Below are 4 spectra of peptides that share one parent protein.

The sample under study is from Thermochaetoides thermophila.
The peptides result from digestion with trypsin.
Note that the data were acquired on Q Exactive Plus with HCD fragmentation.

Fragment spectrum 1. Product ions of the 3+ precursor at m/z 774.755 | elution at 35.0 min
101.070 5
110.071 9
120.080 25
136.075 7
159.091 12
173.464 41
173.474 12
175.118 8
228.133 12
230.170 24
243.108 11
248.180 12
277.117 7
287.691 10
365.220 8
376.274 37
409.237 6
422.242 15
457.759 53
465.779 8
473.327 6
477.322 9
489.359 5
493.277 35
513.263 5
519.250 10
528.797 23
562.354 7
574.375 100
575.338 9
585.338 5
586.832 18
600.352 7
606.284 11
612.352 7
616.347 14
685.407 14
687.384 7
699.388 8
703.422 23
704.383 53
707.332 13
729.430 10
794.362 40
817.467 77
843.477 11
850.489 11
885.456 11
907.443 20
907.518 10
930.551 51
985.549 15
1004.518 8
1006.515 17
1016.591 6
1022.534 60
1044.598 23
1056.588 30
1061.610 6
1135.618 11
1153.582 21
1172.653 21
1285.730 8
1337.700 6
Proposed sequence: [TMT6plex]-ASLDLNAAAIFVLSTSGESAR
Assignment confidence: 0.99
Peak annotations: 794.362 is y8 | 1056.588 is b9 | 120.080 is immonium F | 230.170 is whole tag | 1153.582 is y11 | 907.443 is y9 | 1006.515 is y10 | 985.549 is b8 | 616.347 is b4 | 707.332 is y7 | 843.477 is b6 | 606.284 is y6 | 729.430 is b5 | 519.250 is y5 | 175.118 is y1 | 473.327 is a3 | 1337.700 is y13

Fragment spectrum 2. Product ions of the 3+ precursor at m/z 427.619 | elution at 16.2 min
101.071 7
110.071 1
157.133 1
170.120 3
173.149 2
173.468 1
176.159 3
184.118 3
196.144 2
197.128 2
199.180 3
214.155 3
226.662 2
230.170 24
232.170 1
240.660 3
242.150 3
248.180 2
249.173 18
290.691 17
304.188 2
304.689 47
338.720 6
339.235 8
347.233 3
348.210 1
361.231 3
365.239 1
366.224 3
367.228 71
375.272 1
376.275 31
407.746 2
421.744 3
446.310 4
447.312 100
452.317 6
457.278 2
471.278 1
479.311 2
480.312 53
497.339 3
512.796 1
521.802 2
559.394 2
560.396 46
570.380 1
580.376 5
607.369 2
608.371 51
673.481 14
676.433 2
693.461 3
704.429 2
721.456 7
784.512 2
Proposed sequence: [TMT6plex]-HIQIIAK[TMT6plex]
Assignment confidence: 0.99
Peak annotations: 447.312 is y2 | 367.228 is b1 | 480.312 is b2 | 608.371 is b3 | 304.689 is b3 2+ | 560.396 is y3 | 376.275 is y1 | 230.170 is whole tag | 673.481 is y4 | 339.235 is a1 | 721.456 is b4 | 101.071 is immonium Q | 452.317 is a2 | 580.376 is a3 | 693.461 is a4 | 242.150 is internal-IQ | 240.660 is b2 2+ | 184.118 is b1 2+ | 214.155 is internal-IQ-CO | 361.231 is b4 2+ | 784.512 is y5-NH3 | 704.429 is b4-NH3 | 110.071 is immonium H

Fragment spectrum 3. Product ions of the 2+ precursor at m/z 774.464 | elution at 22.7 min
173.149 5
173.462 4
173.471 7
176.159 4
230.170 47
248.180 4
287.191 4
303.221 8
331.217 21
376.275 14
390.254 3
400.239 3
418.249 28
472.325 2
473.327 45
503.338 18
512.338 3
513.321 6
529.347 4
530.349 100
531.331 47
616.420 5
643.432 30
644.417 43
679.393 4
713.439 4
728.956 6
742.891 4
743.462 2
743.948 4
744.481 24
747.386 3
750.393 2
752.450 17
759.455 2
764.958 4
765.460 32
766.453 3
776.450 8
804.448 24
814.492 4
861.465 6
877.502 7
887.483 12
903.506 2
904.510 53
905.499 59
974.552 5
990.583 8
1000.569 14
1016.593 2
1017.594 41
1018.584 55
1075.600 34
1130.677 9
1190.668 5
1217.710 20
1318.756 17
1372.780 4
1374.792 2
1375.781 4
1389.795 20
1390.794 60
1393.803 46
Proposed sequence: [TMT6plex]-TSIIC[Carbamidomethyl]TIGPK[TMT6plex]
Assignment confidence: 0.99
Peak annotations: 530.349 is y3 | 905.499 is b6 | 1018.584 is b7 | 904.510 is y6 | 230.170 is whole tag | 531.331 is b3 | 473.327 is y2 | 644.417 is b4 | 1017.594 is y7 | 1075.600 is b8 | 765.460 is p-H2O 2+ | 643.432 is y4 | 418.249 is b2 | 744.481 is y5 | 804.448 is b5 | 331.217 is b1 | 1217.710 is y9 | 503.338 is a3 | 1000.569 is b7-H2O | 376.275 is y1 | 887.483 is b6-H2O | 1130.677 is y8 | 776.450 is a5 | 303.221 is a1 | 990.583 is a7 | 877.502 is a6 | 513.321 is b3-H2O | 616.420 is a4 | 400.239 is b2-H2O | 512.338 is y3-H2O | 390.254 is a2

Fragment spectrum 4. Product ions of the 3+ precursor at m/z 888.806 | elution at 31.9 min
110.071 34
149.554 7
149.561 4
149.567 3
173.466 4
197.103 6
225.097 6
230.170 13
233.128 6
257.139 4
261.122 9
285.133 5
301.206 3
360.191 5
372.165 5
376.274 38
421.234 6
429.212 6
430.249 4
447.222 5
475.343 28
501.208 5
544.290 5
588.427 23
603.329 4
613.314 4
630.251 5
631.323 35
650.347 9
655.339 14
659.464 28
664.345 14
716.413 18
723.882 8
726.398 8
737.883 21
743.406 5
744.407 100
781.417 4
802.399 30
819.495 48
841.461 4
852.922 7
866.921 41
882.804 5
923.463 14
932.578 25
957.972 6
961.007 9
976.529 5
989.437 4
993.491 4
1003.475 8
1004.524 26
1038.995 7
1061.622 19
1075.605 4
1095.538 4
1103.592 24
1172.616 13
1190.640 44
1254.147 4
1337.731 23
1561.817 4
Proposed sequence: [TMT6plex]-AENSIPYVSHFEELC[Carbamidomethyl]ALVK[TMT6plex]
Assignment confidence: 0.99
Peak annotations: 744.407 is b5 | 819.495 is y5 | 866.921 is b13 2+ | 376.274 is y1 | 631.323 is b4 | 110.071 is immonium H | 802.399 is b12 2+ | 659.464 is y4 | 475.343 is y2 | 1004.524 is b7 | 932.578 is y6 | 1103.592 is b8 | 588.427 is y3 | 1337.731 is y9 | 737.883 is b11 2+ | 1061.622 is y7 | 716.413 is a5 | 664.345 is b10 2+ | 655.339 is b10-H2O 2+ | 923.463 is b14 2+ | 230.170 is whole tag | 1172.616 is b9-H2O | 961.007 is y14 2+ | 261.122 is internal-PY | 726.398 is b5-H2O | 1003.475 is b15 2+ | 1038.995 is b16 2+ | 225.097 is internal-SH | 197.103 is internal-SH-CO | 233.128 is internal-PY-CO | 544.290 is b3 | 285.133 is internal-HF | 976.529 is a7 | 372.165 is internal-SHF | 447.222 is internal-PYVS | 501.208 is internal-SHFE | 882.804 is p-H2O 3+ | 360.191 is internal-PYV | 1095.538 is b17 2+ | 430.249 is b2 | 781.417 is y11 2+ | 1561.817 is y11 | 613.314 is b4-H2O | 603.329 is a4 | 841.461 is b6 | 257.139 is internal-HF-CO | 301.206 is b1

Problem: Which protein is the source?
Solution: Pyruvate kinase (CTHT_0017880, G0S2N6, Chaetomium thermophilum).

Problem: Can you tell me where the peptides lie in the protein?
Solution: TSIICTIGPK (34-43), HIQIIAK (247-253), AENSIPYVSHFEELCALVK (368-386), ASLDLNAAAIFVLSTSGESAR (402-422).

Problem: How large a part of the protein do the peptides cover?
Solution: Sequence coverage: 57/528 residues, 11%.